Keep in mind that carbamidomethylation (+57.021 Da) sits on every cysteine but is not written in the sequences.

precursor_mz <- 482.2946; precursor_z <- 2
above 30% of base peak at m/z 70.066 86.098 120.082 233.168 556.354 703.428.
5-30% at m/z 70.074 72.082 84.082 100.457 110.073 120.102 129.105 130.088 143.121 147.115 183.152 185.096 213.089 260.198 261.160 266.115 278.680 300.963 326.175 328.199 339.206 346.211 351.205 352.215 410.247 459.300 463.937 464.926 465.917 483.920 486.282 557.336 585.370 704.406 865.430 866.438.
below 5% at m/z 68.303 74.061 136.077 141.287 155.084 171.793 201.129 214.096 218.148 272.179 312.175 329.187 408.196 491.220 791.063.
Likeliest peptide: FLFPIQAK (99%)
Elemental formula: C49H74N10O10; Error: +16.3 ppm; Share of listed intensity explained: 67%; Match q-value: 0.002; Source protein: Nucleolar RNA helicase 2 (DDX21, Q9NR30); Location: 208-215; Precursor neutral mass: 962.575 Da; Order not shown by the fragments: F1-L2
Assigned peaks: 147.115 is y1, 218.148 is y2, 346.211 is y3, 459.300 is y4, 556.354 is y5, 278.680 is y5 2+, 703.428 is y6, 352.215 is y6 2+, 261.160 is b2, 129.105 is y1-H2O, 130.088 is y1-NH3, 201.129 is y2-NH3, 328.199 is y3-H2O, 329.187 is y3-NH3, 233.168 is a2, 339.206 is int PIQ, 410.247 is int PIQA, 70.066 is imm. P, 84.082 is imm. K-NH3, 86.098 is imm. L/I, 120.082 is imm. F

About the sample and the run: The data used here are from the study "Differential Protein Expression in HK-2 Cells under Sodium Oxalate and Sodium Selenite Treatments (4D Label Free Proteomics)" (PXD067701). Species: Homo sapiens. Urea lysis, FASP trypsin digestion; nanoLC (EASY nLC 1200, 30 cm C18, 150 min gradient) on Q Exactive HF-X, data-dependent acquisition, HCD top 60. Experimental condition: strain: HK-2; material: cells; treatment: sodium oxalate. Proteins were cut into peptides with trypsin. The fragments were produced by HCD.